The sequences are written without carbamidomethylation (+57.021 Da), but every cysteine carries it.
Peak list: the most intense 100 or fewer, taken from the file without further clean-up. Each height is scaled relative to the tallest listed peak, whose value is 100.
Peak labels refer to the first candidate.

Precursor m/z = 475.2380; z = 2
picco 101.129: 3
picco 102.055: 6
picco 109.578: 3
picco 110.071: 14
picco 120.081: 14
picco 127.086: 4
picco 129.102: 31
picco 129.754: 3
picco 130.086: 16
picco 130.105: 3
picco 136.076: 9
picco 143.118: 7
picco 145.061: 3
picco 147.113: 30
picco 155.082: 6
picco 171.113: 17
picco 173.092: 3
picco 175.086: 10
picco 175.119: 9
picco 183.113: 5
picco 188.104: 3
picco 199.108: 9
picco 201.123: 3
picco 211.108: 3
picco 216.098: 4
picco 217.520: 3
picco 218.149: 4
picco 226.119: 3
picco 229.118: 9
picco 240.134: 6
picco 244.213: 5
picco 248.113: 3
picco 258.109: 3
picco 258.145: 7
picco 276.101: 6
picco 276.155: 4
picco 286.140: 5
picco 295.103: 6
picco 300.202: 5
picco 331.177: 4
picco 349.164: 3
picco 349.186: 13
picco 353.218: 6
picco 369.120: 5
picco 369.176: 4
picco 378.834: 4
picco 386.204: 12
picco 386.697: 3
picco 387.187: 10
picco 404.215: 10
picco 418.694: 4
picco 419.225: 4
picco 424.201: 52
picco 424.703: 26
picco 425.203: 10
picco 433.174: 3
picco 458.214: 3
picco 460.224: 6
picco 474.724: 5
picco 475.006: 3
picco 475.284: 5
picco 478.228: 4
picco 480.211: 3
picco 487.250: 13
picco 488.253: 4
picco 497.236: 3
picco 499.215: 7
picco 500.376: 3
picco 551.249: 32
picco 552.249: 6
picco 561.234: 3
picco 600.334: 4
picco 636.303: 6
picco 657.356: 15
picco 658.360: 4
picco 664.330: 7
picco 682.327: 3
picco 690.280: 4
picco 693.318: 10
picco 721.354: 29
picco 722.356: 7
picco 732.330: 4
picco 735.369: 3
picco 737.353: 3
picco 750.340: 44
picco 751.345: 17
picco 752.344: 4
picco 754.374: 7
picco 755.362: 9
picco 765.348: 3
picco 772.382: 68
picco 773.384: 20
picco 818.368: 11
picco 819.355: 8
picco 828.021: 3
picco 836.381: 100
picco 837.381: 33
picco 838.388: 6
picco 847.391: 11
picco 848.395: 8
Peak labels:
mz,ion
102.06,a1
129.10,y1-18
130.09,y1-17
130.11,y1-18 isotope
147.11,y1
201.12,a2
211.11,b2-18
229.12,b2
258.15,a3
276.16,y2
286.14,b3
369.18,b4-64
386.20,y3-18
387.19,y3-17
404.22,y3
433.17,b4
600.33,y5-64
657.36,y6-64
658.36,y6-64 isotope
664.33,y5
721.35,y6
722.36,y6 isotope
Top candidate: EVGM(ox)IQEK - 99%
Elemental formula: C39H68N10O15S; Calculated mass: 948.4586 Da; Intensity explained: 22%; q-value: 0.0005; From protein: tRNA (guanine-N(7)-)-methyltransferase (EHI_178940, C4LUV8); Organism: Entamoeba histolytica; Precursor neutral mass: 948.461 Da; Stretches of unproven order: E1-V2

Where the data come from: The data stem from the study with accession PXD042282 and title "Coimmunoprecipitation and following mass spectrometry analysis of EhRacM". The sample analysed here came from Entamoeba histolytica HM-1:IMSS. Conditions of this sample: strain: HM-1:IMSS; material: trophozoites; genotype: HA-EhRacM overexpression; treatment: DSP crosslinking; medium: BIS medium; extract: anti-HA co-immunoprecipitation eluate. Enzyme used for proteolysis: trypsin. Mass spectrometer used: Orbitrap Fusion Lumos.